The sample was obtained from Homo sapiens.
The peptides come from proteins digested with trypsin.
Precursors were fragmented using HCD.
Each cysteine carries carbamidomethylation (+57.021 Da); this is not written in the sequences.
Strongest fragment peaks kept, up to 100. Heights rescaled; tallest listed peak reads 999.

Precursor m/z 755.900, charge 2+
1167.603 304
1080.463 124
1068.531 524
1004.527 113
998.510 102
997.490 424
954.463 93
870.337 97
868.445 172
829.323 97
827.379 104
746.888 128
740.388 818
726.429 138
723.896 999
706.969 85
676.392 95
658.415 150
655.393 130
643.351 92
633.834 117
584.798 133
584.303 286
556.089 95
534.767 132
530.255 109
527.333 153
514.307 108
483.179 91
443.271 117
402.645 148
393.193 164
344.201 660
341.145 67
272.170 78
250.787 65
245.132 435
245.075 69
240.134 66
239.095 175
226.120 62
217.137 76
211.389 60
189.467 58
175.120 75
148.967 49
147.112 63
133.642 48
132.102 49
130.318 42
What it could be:
* MLVVAEQPLHAM[Oxidation]R [almost certain]
Monoisotopic mass: 1509.7796 Da
Intensity explained: 68%
Backbone bonds with an ion: 9 of 12
Peak assignments: 723.896 [parent-CH4SO 2+] | 740.388 [y6] | 344.201 [b3] | 1068.531 [y9] | 245.132 [b2] | 997.490 [y8] | 1167.603 [y10] | 584.303 [y10 2+] | 393.193 [y3] | 534.767 [y9 2+] | 746.888 [parent-H2O 2+] | 633.834 [y11 2+] | 443.271 [b4] | 1004.527 [y9-CH4SO] | 530.255 [y4] | 514.307 [b5] | 676.392 [y6-CH4SO] | 643.351 [b6] | 217.137 [a2] | 175.120 [y1] | 226.120 [internal QP]